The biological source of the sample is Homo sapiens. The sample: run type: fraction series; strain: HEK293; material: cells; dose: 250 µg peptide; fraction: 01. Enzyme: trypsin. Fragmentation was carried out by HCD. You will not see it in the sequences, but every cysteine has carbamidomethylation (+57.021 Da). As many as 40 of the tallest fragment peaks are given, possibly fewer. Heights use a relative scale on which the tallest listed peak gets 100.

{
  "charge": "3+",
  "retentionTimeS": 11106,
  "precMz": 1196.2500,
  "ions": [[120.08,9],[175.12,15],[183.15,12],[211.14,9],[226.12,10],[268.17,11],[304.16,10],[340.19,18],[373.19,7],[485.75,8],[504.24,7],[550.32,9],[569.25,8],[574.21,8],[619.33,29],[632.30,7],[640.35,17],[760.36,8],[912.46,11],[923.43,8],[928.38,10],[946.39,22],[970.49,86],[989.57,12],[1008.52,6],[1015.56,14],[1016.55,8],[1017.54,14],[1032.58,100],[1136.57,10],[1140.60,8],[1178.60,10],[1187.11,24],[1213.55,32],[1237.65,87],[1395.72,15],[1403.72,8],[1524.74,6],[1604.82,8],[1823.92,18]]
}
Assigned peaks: 120.08 F immonium, 175.12 y(1)+, 183.15 internal PL-CO, 211.14 internal PL, 226.12 internal QP, 268.17 internal PAV, 304.16 y(2)+, 340.19 internal PLE, 373.19 internal PQF, 485.75 y(8)++, 504.24 y(4)+, 550.32 internal PLEPL, 574.21 b(6)+, 619.33 y(11)++, 632.30 y(5)+, 640.35 internal PQFPAV, 760.36 y(6)+, 912.46 y(17)++, 928.38 b(9)-H2O+, 946.39 b(9)+, 970.49 y(8)+, 1008.52 y(19)-H2O++, 1017.54 y(19)++, 1140.60 y(10)+, 1178.60 y(22)-NH3++, 1187.11 y(22)++, 1213.55 b(12)+, 1237.65 y(11)+, 1395.72 y(13)+, 1823.92 y(17)+
Peptide matches:
1. GDGESQPQFPAVPLEPLPTTEGTPGLPLQQAEER at M+1 (0.90)
Modified residues: none | Formula: C157H245N41O55 | Monoisotopic mass: 3584.7635 Da | From protein: 182 kDa tankyrase-1-binding protein (TNKS1BP1, Q9C0C2) | Position in protein: 556-589 | Precursor neutral mass: 3585.728 Da (M+1 peak) | Order taken from the database: G1-Q6, P7-F9, P10-V12, P13-E15, P16-L17, P18-E21, G22-T23, G25-L26, P27-L28, A31-E32